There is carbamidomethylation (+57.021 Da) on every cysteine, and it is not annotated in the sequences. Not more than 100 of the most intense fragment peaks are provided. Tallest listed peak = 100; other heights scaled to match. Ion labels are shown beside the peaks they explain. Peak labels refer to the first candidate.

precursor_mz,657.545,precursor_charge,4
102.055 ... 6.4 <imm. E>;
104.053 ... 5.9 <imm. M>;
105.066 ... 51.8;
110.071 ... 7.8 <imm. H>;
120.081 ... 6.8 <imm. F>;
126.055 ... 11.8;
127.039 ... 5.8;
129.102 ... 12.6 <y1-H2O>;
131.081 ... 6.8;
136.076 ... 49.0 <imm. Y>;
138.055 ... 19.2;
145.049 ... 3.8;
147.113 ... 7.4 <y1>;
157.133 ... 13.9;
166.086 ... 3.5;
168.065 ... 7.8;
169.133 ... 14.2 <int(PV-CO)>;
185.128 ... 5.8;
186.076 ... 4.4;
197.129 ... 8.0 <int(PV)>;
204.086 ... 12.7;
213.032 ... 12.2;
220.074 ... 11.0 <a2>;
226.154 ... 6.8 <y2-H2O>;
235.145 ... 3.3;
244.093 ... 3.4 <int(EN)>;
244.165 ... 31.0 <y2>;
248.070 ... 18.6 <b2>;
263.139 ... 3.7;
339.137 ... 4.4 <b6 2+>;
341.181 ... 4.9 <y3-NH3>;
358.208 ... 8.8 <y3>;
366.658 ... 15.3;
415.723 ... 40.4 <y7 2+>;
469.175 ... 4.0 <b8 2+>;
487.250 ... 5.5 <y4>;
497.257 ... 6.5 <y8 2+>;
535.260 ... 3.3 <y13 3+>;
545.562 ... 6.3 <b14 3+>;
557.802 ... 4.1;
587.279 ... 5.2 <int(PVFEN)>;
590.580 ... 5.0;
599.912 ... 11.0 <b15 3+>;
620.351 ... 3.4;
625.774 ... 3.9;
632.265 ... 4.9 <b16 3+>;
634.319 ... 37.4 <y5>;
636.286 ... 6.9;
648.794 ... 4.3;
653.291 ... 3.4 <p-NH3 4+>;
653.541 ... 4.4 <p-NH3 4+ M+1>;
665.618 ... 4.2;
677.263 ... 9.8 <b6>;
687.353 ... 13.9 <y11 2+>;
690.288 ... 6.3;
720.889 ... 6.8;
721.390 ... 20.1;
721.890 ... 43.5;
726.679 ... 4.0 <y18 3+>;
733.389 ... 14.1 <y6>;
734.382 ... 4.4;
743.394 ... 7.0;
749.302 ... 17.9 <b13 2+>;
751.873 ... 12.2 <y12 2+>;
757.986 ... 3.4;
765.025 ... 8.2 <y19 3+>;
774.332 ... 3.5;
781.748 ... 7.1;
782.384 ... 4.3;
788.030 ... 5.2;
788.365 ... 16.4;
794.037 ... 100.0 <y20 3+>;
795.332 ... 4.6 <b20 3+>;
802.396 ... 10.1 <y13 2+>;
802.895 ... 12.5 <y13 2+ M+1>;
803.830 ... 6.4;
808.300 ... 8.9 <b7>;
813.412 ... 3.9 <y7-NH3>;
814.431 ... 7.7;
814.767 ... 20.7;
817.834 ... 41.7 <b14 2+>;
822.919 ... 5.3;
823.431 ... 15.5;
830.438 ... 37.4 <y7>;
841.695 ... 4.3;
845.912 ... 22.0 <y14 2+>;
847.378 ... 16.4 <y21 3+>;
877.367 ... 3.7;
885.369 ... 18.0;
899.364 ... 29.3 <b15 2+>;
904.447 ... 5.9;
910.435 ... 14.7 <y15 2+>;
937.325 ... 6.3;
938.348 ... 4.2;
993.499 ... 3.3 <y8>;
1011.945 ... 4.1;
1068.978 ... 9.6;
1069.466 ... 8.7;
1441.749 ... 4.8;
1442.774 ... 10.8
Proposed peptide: SCSDRAMESTESRHYPVFENPK (confident)
Formula: C109H167N33O39S2
Calculated monoisotopic mass: 2626.1540 Da
Bond coverage: 19 of 21
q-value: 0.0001
Precursor neutral mass: 2626.151 Da

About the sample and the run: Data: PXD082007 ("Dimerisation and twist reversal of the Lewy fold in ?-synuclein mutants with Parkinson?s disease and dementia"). The sample analysed here came from Homo sapiens. Sample details: material: brain; extract: sarkosyl-insoluble fraction; method: label-free LC-MS/MS, Q Exactive Plus. The protease here was trypsin. Fragmentation by HCD.